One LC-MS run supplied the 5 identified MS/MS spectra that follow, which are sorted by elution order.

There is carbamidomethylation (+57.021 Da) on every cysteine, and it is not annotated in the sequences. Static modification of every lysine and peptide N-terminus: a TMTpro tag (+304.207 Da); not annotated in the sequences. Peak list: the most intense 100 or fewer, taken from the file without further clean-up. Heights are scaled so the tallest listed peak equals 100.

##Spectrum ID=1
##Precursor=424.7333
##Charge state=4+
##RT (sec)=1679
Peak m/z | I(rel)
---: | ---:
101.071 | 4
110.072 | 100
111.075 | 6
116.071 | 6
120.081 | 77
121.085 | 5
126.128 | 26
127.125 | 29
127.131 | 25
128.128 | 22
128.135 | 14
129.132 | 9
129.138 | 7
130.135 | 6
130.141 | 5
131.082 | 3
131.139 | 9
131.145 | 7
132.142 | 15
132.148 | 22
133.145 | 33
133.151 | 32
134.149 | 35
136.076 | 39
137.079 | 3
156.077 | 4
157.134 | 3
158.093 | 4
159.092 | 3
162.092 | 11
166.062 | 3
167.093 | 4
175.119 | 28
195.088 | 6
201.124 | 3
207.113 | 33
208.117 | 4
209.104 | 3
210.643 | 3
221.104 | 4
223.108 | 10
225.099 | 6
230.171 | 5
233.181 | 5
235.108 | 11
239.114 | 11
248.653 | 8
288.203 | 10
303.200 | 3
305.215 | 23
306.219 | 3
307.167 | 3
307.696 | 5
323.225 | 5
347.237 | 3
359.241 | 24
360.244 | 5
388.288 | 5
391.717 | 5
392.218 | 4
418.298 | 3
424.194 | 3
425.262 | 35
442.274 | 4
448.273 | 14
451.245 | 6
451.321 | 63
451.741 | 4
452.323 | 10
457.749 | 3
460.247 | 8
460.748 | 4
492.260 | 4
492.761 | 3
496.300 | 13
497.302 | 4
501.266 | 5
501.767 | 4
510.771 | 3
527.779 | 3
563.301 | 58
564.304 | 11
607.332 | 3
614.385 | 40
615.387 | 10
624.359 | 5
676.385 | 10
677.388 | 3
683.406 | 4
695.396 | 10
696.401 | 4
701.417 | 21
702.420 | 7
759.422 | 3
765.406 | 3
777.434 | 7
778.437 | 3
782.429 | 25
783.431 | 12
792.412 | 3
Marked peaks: y1 +R (175.119) | y2 +L (288.203) | y3 +A (359.241) | y4 +H (496.300) | y4 2+ (248.653) | y5 +Q (624.359) | y6 +A (695.396) | y7 +S (782.429) | y7 2+ (391.717) | y8 2+ +H (460.247) | y8 3+ (307.167) | y9 2+ +T (510.771) | b1 +E(me) (448.273) | b2 +D (563.301) | b3 +I (676.385) | b4 +T (777.434) | b5 2+ +H (457.749) | b6 2+ +S (501.266) | y1-NH3 (158.093) | y5-NH3 (607.332) | y7-NH3 (765.406) | y8-H2O 2+ (451.245) | b4-H2O (759.422) | b6-H2O 2+ (492.260) | b7-H2O 2+ (527.779) | internal HA (209.104) | internal TH-H2O (221.104) | internal HS (225.099) | internal TH (239.114) | internal HSAQ (424.194) | imm Q (101.071) | imm H (110.072) | tag ion (305.215) | reporter (126.128) | reporter (127.125) | reporter (127.131) | reporter (128.128) | reporter (128.135) | reporter (129.132) | reporter (129.138) | reporter (130.135) | reporter (130.141) | reporter (131.139) | reporter (131.145) | reporter (132.142) | reporter (132.148) | reporter (133.145) | reporter (133.151) | reporter (134.149) | imm H 13C (111.075) | tag ion 13C (306.219) | y3 13C (360.244) | y7 2+ 13C (392.218) | y8 2+ 13C (460.748) | b6-H2O 2+ 13C (492.761) | y4 13C (497.302) | b6 2+ 13C (501.767) | b2 13C (564.304) | b3 13C (677.388) | y6 13C (696.401) | b4 13C (778.437) | y7 13C (783.431)
Top candidate: E(me)DITHSAQHALR
P(correct): 90%
Intensity explained: 63%; From protein: Spermatid perinuclear RNA-binding protein (STRBP, Q96SI9); Species: Homo sapiens

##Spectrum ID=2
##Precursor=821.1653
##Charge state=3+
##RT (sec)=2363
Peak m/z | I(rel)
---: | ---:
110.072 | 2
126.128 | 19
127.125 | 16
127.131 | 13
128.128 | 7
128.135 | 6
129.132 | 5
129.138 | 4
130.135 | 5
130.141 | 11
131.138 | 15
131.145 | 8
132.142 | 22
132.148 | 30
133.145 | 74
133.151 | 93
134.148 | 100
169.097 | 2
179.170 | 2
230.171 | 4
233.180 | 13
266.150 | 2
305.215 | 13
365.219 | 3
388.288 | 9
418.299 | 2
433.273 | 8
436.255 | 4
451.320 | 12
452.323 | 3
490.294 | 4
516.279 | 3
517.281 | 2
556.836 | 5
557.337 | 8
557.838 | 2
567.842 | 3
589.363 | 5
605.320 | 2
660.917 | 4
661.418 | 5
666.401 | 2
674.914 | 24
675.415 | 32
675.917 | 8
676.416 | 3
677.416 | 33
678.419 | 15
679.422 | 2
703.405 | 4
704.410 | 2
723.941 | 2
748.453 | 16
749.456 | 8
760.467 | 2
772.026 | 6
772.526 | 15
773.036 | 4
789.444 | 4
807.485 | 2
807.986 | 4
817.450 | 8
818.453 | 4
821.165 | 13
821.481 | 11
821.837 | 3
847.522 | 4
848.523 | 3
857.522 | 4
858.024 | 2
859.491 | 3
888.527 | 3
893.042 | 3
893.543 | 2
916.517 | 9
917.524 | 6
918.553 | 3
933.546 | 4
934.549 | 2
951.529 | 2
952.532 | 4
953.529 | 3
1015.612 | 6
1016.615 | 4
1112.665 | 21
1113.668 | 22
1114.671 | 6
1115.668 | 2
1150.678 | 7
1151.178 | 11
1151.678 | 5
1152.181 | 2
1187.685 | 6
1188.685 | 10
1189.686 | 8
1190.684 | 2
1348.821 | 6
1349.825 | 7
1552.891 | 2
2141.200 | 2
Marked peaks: y1 +K (451.320) | y3 +PE (677.416) | y4 +A (748.453) | y5 +V (847.522) | y6 +A (918.553) | y7 +P (1015.612) | y8 +P (1112.665) | y8 2+ (556.836) | b1 +Q (433.273) | b2 +G (490.294) | b3 +V (589.363) | b4 +N (703.405) | b5 +N (817.450) | b6 +V (916.517) | b7 +K (1348.821) | b7 2+ (674.914) | b10 2+ +PPA (807.485) | b7-NH3 2+ (666.401) | a4 (675.415) | a6 (888.527) | internal PPA (266.150) | internal PPAV (365.219) | internal PPAVA (436.255) | internal NNVK (760.467) | tag ion (305.215) | reporter (126.128) | reporter (127.125) | reporter (127.131) | reporter (128.128) | reporter (128.135) | reporter (129.132) | reporter (129.138) | reporter (130.135) | reporter (130.141) | reporter (131.138) | reporter (131.145) | reporter (132.142) | reporter (132.148) | reporter (133.145) | reporter (133.151) | reporter (134.148) | y1 13C (452.323) | y8 2+ 13C (557.337) | y8 2+ 13C2 (557.838) | a4 13C (676.416) | y3 13C (678.419) | y3 13C2 (679.422) | b4 13C (704.410) | y4 13C (749.456) | b10 2+ 13C (807.986) | b5 13C (818.453) | y5 13C (848.523) | b6 13C (917.524) | y7 13C (1016.615) | y8 13C (1113.668) | y8 13C2 (1114.671) | y8 13C3 (1115.668) | b7 13C (1349.825)
Top candidate: QGVNNVKPPAVAPEK isolated at M+1
P(correct): 99%
Intensity explained: 79%; From protein: Zinc finger protein 114 (ZNF114, Q8NC26); Species: Homo sapiens

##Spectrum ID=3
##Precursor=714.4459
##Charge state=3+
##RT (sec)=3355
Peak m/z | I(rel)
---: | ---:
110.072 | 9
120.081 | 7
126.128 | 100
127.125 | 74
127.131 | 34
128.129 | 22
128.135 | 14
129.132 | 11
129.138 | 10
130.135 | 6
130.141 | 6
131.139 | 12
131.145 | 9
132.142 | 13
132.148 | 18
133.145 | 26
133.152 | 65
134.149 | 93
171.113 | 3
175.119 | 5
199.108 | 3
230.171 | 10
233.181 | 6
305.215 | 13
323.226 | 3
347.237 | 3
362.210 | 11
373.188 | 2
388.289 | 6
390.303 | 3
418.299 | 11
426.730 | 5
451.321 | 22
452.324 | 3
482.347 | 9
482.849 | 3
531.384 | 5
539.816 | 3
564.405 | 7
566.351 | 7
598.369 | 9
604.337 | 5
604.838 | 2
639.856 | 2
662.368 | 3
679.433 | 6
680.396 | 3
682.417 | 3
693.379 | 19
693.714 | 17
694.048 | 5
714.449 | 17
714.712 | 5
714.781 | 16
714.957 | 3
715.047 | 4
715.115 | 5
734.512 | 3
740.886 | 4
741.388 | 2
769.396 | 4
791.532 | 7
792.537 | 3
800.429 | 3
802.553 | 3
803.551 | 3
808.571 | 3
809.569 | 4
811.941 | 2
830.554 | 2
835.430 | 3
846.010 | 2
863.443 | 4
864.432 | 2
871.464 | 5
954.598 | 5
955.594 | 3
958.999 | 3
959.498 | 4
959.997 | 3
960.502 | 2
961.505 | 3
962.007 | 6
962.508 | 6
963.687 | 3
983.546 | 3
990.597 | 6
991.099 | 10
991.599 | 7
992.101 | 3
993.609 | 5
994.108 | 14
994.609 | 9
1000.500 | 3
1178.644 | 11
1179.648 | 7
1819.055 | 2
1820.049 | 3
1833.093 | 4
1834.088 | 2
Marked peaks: y1 +K (451.321) | y2 +D (566.351) | y3 +L (679.433) | y7 (1178.644) | b1 +L (418.299) | b2 +L (531.384) | b3 +K (963.687) | b3 2+ (482.347) | b6 2+ +PE(me)C (682.417) | b9 2+ +VLD (846.010) | a1 (390.303) | precursor 3+ (714.449) | internal CVL (373.188) | tag ion (305.215) | reporter (126.128) | reporter (127.125) | reporter (127.131) | reporter (128.129) | reporter (128.135) | reporter (129.132) | reporter (129.138) | reporter (130.135) | reporter (130.141) | reporter (131.139) | reporter (131.145) | reporter (132.142) | reporter (132.148) | reporter (133.145) | reporter (133.152) | reporter (134.149) | y1 13C (452.324) | b3 2+ 13C (482.849) | precursor 3+ 13C (714.781) | precursor 3+ 13C2 (715.115) | y7 13C (1179.648)
Top candidate: LLKPE(me)CVLDK
P(correct): 90%
Intensity explained: 67%; From protein: Stalled ribosome sensor GCN1 (GCN1, Q92616); Species: Homo sapiens

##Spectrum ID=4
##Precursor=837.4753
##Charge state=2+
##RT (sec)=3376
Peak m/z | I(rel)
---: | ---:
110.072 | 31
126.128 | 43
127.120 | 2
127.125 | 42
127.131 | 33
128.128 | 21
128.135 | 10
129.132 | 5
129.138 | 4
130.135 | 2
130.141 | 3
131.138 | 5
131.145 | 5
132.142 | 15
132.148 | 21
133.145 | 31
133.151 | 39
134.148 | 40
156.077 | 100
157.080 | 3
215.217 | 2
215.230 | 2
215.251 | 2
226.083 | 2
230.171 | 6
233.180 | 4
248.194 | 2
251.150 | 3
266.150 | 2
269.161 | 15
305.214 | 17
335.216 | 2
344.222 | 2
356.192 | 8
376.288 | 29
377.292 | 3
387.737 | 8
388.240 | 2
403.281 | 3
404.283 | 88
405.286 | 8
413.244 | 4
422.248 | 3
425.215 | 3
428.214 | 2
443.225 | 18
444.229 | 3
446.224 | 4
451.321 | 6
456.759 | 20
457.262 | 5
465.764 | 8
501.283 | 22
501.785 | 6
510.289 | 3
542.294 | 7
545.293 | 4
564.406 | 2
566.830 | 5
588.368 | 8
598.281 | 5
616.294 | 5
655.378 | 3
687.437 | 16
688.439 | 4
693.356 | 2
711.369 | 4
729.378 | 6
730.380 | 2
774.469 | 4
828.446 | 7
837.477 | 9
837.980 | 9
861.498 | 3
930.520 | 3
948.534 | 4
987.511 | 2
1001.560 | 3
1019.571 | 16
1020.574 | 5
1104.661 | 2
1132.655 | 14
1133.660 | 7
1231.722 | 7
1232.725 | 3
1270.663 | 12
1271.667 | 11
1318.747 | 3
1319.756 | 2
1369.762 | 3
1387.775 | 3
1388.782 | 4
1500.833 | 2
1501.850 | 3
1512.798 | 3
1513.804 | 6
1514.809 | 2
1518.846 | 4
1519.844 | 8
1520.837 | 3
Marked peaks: y1 +H (156.077) | y2 +L (269.161) | y3 +S (356.192) | y4 +S (443.225) | y5 +V (542.294) | y6 +L (655.378) | y10 (987.511) | y13 +PSV (1270.663) | b1 +V (404.283) | b3 +PS (588.368) | b4 +V (687.437) | b5 +S (774.469) | b6 +S (861.498) | b7 +S (948.534) | b8 +A (1019.571) | b9 +L (1132.655) | b10 +V (1231.722) | b11 +S (1318.747) | y2-H2O (251.150) | y4-H2O (425.215) | b7-H2O (930.520) | b8-H2O (1001.560) | b12-H2O (1387.775) | a1 (376.288) | a9 (1104.661) | precursor 2+ (837.477) | imm H (110.072) | tag ion (305.214) | reporter (126.128) | reporter (127.120) | reporter (127.125) | reporter (127.131) | reporter (128.128) | reporter (128.135) | reporter (129.132) | reporter (129.138) | reporter (130.135) | reporter (130.141) | reporter (131.138) | reporter (131.145) | reporter (132.142) | reporter (132.148) | reporter (133.145) | reporter (133.151) | reporter (134.148) | y1 13C (157.080) | a1 13C (377.292) | b1 13C (405.286) | y4 13C (444.229) | b4 13C (688.439) | precursor 2+ 13C (837.980) | b8 13C (1020.574) | b9 13C (1133.660) | b10 13C (1232.725) | y13 13C (1271.667) | b11 13C (1319.756) | b12-H2O 13C (1388.782)
Top candidate: VPSVSSSALVSSLH
P(correct): 99%
Intensity explained: 80%; From protein: Coatomer subunit gamma-1 (COPG1, Q9Y678); Species: Homo sapiens

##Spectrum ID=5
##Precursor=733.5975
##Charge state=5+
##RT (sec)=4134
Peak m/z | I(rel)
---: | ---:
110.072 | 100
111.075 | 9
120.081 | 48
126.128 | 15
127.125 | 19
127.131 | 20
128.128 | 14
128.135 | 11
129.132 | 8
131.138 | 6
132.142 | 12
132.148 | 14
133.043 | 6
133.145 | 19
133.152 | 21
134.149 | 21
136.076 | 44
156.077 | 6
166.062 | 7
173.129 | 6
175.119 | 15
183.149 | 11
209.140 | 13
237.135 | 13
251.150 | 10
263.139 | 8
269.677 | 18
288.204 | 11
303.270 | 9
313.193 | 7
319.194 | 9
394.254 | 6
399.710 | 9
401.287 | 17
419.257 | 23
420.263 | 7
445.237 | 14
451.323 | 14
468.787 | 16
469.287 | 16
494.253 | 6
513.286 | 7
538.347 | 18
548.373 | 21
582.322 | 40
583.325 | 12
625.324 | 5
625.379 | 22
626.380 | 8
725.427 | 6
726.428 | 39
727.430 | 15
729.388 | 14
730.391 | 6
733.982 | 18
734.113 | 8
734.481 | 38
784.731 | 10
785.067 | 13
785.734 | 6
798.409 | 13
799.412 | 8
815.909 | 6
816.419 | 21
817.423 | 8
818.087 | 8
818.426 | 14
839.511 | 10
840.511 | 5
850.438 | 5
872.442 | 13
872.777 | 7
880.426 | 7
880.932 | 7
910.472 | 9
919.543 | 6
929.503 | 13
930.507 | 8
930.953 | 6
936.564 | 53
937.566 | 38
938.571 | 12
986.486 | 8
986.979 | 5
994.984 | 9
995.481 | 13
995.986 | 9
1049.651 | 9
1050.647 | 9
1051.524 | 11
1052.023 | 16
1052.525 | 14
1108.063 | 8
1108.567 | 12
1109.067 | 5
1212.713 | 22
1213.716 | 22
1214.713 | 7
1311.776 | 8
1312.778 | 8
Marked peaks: y1 +R (175.119) | y2 +L (288.204) | y3 +I (401.287) | y4 +H (538.347) | y4 2+ (269.677) | y5 +S (625.379) | y5 2+ (313.193) | y6 +T (726.428) | y7 +L (839.511) | y8 +P (936.564) | y8 2+ (468.787) | y9 +L (1049.651) | y10 +Y (1212.713) | y11 +V (1311.776) | b1 +N (419.257) | b2 +Y (582.322) | b3 +F (729.388) | b4 +S (816.419) | b5 +L (929.503) | b10 2+ (815.909) | b11 2+ +E (880.426) | b12 2+ +T (930.953) | b13 2+ +Q (994.984) | b14 2+ +L (1051.524) | b15 2+ +I (1108.063) | b16 3+ +H (784.731) | y8-NH3 (919.543) | b4-H2O (798.409) | internal HV-CO (209.140) | internal HV (237.135) | internal LH (251.150) | internal VY (263.139) | internal IHVY (513.286) | imm H (110.072) | imm F (120.081) | imm C(cam) (133.043) | imm Y (136.076) | reporter (126.128) | reporter (127.125) | reporter (127.131) | reporter (128.128) | reporter (128.135) | reporter (129.132) | reporter (131.138) | reporter (132.142) | reporter (132.148) | reporter (133.145) | reporter (133.152) | reporter (134.149) | imm H 13C (111.075) | b1 13C (420.263) | y8 2+ 13C (469.287) | b2 13C (583.325) | y5 13C (626.380) | y6 13C (727.430) | b3 13C (730.391) | b16 3+ 13C (785.067) | b4-H2O 13C (799.412) | b4 13C (817.423) | y7 13C (840.511) | b11 2+ 13C (880.932) | b5 13C (930.507) | y8 13C (937.566) | y8 13C2 (938.571) | b13 2+ 13C (995.481) | b13 2+ 13C2 (995.986) | y9 13C (1050.647) | b14 2+ 13C (1052.023) | b14 2+ 13C2 (1052.525) | b15 2+ 13C (1108.567) | b15 2+ 13C2 (1109.067) | y10 13C (1213.716) | y10 13C2 (1214.713) | y11 13C (1312.778)
Top candidate: NYFSLYCLHQETQLIHVYLPLTSHILR isolated at M+1
P(correct): 99%
Intensity explained: 81%; From protein: Sorting nexin-8 (SNX8, Q9Y5X2); Species: Homo sapiens

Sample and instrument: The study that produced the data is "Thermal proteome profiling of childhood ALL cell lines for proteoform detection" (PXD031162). The biological material was derived from Homo sapiens. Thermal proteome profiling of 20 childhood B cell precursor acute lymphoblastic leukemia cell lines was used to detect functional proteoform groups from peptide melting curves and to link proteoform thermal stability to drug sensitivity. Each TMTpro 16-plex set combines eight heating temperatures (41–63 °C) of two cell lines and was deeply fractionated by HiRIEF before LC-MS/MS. Cells heated 3 min at 8 temperatures (41–63 °C), freeze-thaw lysis, soluble fraction digested with Lys-C/trypsin, TMTpro 16-plex labeled (two cell lines per set), HiRIEF fractionation (pI 3-10), nanoLC C18 on Q Exactive HF, DDA top5 HCD. Protein cleavage by trypsin. Note that the data were acquired on Q Exactive HF with HCD fragmentation.